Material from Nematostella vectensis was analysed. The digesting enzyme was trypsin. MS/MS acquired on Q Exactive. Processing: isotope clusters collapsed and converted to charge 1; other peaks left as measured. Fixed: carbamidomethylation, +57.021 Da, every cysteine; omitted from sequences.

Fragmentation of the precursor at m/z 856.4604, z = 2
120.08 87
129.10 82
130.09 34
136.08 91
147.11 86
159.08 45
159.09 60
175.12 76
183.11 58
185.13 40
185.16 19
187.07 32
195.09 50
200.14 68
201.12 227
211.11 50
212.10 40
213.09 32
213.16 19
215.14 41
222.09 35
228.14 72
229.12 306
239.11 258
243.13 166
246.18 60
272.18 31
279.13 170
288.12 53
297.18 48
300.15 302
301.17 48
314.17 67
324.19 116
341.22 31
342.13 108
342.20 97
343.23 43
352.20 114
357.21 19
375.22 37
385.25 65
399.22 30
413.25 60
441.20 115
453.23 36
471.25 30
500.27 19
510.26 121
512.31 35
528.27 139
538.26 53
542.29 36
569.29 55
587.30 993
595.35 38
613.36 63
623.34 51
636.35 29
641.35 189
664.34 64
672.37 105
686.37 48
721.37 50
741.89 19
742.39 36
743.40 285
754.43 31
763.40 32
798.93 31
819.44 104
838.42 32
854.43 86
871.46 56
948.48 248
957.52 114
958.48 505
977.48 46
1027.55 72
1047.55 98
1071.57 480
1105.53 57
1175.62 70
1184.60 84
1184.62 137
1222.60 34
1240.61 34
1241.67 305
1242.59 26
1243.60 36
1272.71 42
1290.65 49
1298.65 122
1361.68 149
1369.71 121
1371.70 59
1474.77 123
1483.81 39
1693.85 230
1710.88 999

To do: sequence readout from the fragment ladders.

Precursor m/z 856.4604, charge 2+, neutral mass 1710.906 Da.

y series from the C-terminal end, starting value H2O + H+ (19.018):
y1 147.11: +128.09 = K
y2 246.18: +99.07 = V
y3 375.22: +129.04 = E
y5 587.30: +212.08 = a gap that may be D + P (this step gives no order)
y6 686.37: +99.07 = V
y7 743.40: +57.03 = G
y8 871.46: +128.06 = Q
y9 958.48: +87.02 = S
y10 1071.57: +113.09 = L/I
y12 1241.67: +170.10 = a gap that may be A + V, or G + L/I (this step gives no order)
y14 1483.81: +242.14 = a gap that may be E + L/I, or K + N (this step gives no order)
Subtract the last y ion from the whole peptide (MH+): 228.10 = a gap that may be D + L/I, or E + V, or M + P, or N + N (this step gives no order)

From a start of one proton (1.007), the b ions read from the N-terminal end:
b2 229.12: +228.11 = a gap that may be D + L/I, or E + V, or M + P (this step gives no order)
b3 342.20: +113.08 = L/I
b4 471.25: +129.05 = E
b5 528.27: +57.02 = G
b6 641.35: +113.08 = L/I
b7 754.43: +113.08 = L/I

The steps fix [228.11]LEGLLSQGV[212.08]EVK, where a mass stands for residues that they leave open. Leu and Ile weigh the same, so both are written L.

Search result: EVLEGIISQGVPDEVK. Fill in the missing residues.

228.11 = EV (calculated 228.111)
212.08 = PD (calculated 212.080)
Peptide mass: 1710.904 Da (calculated).

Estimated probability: 99%
Labelled peaks: 587.30 y5, 958.48 y9, 1071.57 y10, 229.12 b2, 1241.67 y12, 300.15 internal LEG, 743.40 y7, 201.12 a2, 641.35 b6, 243.13 internal LE, 528.27 b5, 510.26 b5-H2O, 324.19 b3-H2O, 441.20 internal VPDE, 342.13 internal PDE, 342.20 b3, 147.11 y1, 854.43 y8-NH3, 129.10 y1-H2O, 613.36 a6, 246.18 y2, 871.46 y8, 569.29 y5-H2O, 623.34 b6-H2O, 211.11 b2-H2O, 686.37 y6, 159.08 internal EG-CO, 215.14 internal LE-CO, 1483.81 y14, 375.22 y3, 453.23 b4-H2O, 130.09 y1-NH3, 213.09 internal PD, 187.07 internal EG, 754.43 b7, 399.22 internal VLEG, 471.25 b4, 213.16 internal VL, 185.16 internal VL-CO, 357.21 y3-H2O, 500.27 a5